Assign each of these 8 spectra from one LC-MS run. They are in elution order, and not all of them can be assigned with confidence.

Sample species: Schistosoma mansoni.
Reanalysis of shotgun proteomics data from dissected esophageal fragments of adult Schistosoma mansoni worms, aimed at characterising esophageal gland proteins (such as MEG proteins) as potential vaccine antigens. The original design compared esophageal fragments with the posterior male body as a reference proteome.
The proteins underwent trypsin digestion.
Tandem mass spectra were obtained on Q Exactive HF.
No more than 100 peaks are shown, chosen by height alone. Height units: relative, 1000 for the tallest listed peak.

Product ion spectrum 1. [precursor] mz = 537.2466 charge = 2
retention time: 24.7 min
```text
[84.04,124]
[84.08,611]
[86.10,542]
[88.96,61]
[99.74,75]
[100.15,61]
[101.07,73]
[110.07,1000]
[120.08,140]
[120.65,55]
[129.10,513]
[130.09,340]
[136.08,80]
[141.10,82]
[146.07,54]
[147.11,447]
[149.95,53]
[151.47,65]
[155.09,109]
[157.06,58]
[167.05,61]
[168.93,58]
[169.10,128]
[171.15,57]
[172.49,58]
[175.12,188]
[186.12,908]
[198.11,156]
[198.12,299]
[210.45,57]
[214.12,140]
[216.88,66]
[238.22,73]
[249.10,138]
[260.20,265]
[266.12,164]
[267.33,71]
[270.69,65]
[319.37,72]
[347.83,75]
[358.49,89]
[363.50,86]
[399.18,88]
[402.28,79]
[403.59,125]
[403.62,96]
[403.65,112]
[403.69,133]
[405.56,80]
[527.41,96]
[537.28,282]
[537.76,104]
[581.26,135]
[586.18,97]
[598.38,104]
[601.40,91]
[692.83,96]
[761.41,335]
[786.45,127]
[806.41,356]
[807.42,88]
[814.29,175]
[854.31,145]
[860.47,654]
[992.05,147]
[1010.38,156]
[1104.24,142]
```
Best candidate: HQC(cam)C(cam)IDLK
Reliability: 0.65
Runners-up: none close
Peak identities:
y1+	147.11
y2+	260.20
b2+	266.12
b4+	586.18
b6+	814.29
y1-H2O+	129.10
y1-NH3+	130.09
b2-NH3+	249.10
immonium Q-NH3	84.04
immonium K-NH3	84.08
immonium L/I	86.10
immonium Q	101.07
immonium H	110.07

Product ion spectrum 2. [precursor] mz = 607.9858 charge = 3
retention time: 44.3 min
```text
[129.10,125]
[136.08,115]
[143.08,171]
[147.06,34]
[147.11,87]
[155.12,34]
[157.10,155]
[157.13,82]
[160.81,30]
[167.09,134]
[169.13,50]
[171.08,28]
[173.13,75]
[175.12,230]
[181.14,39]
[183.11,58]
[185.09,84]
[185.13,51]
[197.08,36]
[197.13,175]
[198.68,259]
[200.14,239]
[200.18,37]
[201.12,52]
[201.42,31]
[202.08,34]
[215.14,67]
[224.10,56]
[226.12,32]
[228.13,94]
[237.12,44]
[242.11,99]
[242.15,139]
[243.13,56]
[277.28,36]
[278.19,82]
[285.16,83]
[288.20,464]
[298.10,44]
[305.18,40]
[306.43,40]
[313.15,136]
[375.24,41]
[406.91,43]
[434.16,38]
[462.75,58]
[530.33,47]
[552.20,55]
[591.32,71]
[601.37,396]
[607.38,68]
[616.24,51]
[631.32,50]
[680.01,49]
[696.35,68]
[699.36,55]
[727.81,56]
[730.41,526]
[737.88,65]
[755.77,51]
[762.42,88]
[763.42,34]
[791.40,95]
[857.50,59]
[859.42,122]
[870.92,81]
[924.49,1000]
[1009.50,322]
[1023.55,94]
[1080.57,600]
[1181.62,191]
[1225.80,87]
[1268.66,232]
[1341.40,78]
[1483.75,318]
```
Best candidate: no peptide assigned

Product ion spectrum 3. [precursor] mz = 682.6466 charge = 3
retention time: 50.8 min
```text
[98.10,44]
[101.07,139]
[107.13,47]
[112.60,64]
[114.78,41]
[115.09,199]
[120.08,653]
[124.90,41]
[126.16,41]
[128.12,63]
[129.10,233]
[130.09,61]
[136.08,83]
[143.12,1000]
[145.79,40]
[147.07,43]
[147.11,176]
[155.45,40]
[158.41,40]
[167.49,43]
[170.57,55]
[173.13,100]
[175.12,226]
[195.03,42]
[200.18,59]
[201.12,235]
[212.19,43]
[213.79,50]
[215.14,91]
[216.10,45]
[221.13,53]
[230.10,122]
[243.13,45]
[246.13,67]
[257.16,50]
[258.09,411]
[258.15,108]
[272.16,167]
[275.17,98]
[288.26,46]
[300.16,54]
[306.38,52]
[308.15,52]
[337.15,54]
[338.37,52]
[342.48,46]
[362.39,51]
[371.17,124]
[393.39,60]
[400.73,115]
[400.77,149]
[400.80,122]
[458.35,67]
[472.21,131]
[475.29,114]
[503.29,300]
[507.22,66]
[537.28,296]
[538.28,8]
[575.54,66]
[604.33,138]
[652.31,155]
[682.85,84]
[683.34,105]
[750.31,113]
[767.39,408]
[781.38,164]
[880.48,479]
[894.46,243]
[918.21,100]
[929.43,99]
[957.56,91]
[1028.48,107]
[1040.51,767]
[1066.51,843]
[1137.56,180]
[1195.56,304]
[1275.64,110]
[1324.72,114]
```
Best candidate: unknown
Part of the spectrum fits: LDPC(cam)IYESLQK (2+, m/z 683.34): y1+ 147.11, y2+ 275.17, y4+ 475.29, y5+ 604.33, y6+ 767.39, y7+ 880.48, y8+ 1040.51, y9+ 1137.56

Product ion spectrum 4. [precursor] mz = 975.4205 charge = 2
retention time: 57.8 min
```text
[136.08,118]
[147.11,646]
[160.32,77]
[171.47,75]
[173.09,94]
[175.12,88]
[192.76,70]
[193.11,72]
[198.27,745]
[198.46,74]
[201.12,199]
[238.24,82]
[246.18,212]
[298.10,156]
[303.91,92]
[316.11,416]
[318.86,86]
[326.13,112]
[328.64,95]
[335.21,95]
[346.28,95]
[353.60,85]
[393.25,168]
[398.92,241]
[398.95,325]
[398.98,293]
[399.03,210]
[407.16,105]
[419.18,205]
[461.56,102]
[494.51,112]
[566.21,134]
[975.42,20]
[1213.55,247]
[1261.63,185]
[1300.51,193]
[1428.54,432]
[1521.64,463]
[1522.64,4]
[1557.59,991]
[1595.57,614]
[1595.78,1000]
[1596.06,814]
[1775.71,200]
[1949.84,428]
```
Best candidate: no confident match

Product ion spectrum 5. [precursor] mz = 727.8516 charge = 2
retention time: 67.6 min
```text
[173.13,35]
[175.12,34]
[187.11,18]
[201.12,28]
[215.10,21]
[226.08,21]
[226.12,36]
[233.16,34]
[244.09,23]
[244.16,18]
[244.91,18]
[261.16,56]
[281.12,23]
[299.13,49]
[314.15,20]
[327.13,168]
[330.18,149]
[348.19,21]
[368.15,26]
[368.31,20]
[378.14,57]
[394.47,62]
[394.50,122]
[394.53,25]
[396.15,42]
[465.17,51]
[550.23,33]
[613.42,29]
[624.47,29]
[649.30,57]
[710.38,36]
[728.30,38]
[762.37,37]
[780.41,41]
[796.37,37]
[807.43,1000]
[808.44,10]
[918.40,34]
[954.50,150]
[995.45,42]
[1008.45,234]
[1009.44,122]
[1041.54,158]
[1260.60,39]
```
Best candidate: (pyro)-QNTSSFPSFSTLR
Reliability: 0.80
Runners-up: none close
Peak identities:
y1+	175.12
y6+	710.38
y7+	807.43
y8+	954.50
y9+	1041.54
b2+	226.08
b3+	327.13
b4-H2O+	396.15
a3+	299.13
y7+ isotope	808.44
Probably co-isolated: LFSVPDFVGDAC(cam)K (2+, m/z 727.85): b2+ 261.16, b3+ 348.19, y5+ 550.23, y6+ 649.30, y7+ 796.37, y9+ 1008.45

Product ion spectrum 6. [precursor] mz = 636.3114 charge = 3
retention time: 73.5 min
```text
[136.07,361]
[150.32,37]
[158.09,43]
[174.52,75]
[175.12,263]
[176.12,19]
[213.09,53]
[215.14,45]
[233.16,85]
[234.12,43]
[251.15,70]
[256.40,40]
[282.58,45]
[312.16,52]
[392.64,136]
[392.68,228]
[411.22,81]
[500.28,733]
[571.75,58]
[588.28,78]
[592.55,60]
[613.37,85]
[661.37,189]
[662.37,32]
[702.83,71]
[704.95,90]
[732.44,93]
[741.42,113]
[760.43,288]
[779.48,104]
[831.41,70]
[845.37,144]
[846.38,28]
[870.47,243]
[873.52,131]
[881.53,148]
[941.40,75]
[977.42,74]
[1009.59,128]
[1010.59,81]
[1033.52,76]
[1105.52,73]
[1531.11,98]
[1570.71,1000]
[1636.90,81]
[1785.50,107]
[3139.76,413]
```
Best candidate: no reliable match
Part of the spectrum fits: LHPDVVVIYEQLPLDR (3+, m/z 636.02): y1+ 175.12, b2+ 251.15, y4+ 500.28, y5+ 613.37, b6+ 661.37, y6+ 741.42, b7+ 760.43, y7+ 870.47, b8+ 873.52

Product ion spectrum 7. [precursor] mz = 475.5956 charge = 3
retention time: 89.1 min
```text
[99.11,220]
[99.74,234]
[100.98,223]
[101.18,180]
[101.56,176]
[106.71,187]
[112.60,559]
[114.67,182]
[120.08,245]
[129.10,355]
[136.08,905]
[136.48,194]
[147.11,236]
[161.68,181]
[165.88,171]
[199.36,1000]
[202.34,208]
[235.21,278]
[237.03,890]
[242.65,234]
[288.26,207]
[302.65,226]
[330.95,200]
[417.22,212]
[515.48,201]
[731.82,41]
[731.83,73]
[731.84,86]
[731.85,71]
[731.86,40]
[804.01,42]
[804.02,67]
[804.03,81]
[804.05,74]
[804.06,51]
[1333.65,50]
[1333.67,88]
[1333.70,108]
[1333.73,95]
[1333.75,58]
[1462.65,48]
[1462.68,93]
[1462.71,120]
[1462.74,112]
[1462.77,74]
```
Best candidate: not identified

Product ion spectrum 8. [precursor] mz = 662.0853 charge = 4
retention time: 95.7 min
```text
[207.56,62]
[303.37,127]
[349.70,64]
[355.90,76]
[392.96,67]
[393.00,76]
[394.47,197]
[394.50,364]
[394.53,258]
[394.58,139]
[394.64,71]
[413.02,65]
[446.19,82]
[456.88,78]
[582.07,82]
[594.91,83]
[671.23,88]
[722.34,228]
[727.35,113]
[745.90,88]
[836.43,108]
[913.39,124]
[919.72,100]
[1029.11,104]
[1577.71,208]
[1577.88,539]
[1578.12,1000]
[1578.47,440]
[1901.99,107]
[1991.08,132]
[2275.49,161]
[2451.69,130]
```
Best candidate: no peptide assigned